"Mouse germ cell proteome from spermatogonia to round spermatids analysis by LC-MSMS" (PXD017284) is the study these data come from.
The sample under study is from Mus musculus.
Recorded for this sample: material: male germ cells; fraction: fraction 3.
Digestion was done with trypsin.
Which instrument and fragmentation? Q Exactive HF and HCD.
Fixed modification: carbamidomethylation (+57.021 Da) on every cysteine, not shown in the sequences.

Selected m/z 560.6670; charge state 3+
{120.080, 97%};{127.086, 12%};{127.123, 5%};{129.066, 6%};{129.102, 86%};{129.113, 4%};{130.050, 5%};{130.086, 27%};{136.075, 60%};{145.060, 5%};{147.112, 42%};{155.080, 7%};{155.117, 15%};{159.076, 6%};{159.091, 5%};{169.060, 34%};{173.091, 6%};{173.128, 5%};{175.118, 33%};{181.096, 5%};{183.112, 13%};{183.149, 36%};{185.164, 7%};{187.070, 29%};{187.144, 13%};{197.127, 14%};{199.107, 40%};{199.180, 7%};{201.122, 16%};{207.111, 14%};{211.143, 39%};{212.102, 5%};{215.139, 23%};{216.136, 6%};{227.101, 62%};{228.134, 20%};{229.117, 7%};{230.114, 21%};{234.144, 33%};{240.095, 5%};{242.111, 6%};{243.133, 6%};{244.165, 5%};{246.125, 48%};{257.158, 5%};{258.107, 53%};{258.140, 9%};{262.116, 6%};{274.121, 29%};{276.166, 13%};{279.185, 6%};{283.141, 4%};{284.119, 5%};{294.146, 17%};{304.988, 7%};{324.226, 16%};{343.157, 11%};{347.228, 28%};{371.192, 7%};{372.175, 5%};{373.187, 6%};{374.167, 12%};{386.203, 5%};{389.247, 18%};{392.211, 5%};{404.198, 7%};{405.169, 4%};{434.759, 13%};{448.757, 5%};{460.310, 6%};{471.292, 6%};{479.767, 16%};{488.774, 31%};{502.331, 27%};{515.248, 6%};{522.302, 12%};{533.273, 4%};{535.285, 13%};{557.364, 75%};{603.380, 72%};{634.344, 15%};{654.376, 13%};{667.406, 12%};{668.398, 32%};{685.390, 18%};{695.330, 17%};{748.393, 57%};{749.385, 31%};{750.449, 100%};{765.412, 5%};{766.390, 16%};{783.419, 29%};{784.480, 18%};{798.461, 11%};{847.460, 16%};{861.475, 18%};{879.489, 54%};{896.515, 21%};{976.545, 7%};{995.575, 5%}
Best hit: [Delta:H(2)C(2)]-KKELEEIVQPIISK, 0.65
Neutral mass: 1678.979 Da
Peak assignments: 147.112: y1, 234.144: y2, 347.228: y3, 460.310: y4, 557.364: y5, 279.185: y5²⁺, 784.480: y7, 155.117: b1, 654.376: b5, 783.419: b6, 392.211: b6²⁺, 896.515: b7, 448.757: b7²⁺, 995.575: b8, 129.102: y1-H2O, 130.086: y1-NH3, 216.136: y2-H2O, 667.406: y6-H2O, 668.398: y6-NH3, 765.412: b6-H2O, 766.390: b6-NH3, 879.489: b7-NH3, 127.123: a1, 324.226: internal-PII, 372.175: internal-ELE